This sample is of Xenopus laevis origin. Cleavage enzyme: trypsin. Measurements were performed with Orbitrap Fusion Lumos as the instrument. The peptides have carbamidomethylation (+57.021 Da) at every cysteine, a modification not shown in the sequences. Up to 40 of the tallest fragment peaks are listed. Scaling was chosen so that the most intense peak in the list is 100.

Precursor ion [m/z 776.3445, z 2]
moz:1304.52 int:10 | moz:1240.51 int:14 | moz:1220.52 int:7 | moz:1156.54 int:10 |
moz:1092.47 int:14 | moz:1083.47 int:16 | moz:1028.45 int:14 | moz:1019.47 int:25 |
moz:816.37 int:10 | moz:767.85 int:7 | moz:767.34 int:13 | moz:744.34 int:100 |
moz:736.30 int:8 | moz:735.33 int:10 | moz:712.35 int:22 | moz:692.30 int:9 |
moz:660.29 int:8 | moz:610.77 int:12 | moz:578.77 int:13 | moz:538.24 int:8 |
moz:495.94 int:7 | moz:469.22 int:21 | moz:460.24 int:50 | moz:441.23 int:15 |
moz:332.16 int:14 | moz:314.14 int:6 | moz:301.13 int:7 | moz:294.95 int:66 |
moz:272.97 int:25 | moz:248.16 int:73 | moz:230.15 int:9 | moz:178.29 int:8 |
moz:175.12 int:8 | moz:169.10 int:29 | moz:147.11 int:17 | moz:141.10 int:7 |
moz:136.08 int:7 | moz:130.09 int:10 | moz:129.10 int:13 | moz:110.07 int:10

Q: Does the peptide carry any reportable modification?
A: Yes: oxidation on M6 and oxidation on M8.

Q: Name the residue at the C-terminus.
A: Lysine, symbol K.

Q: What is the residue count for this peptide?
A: 13 residues.

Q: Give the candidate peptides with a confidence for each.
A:
#1 PAYHSM[Oxidation]LM[Oxidation]EPDTK [high]

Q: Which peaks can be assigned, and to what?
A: 147.11 = y1 +K; 248.16 = y2 +T; 460.24 = y4 +PD; 1083.47 = y9; 1220.52 = y10 +H; 610.77 = y10(2+); 692.30 = y11(2+) +Y; 169.10 = b2 +PA; 332.16 = b3 +Y; 469.22 = b4 +H; 816.37 = b7 +SM[Oxidation]L; 1304.52 = b11; 129.10 = y1-H2O; 130.09 = y1-NH3; 230.15 = y2-H2O; 1019.47 = y9-CH4SO; 578.77 = y10-CH4SO(2+); 538.24 = b5-H2O; 1028.45 = b9-CH4SO; 141.10 = a2; 441.23 = a4; 744.34 = precursor-CH4SO(2+); 767.34 = precursor-H2O(2+); 314.14 = int PDT; 110.07 = imm. H; 136.08 = imm. Y

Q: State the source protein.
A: Actin-related protein 2/3 complex subunit 3-A (arpc3-a, A1DPK7), residues 2 to 14.

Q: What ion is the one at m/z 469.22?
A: The identity of the m/z 469.22 peak is b4: the first 4 residues (PAYH), charge 1+.

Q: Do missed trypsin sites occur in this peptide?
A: None were missed.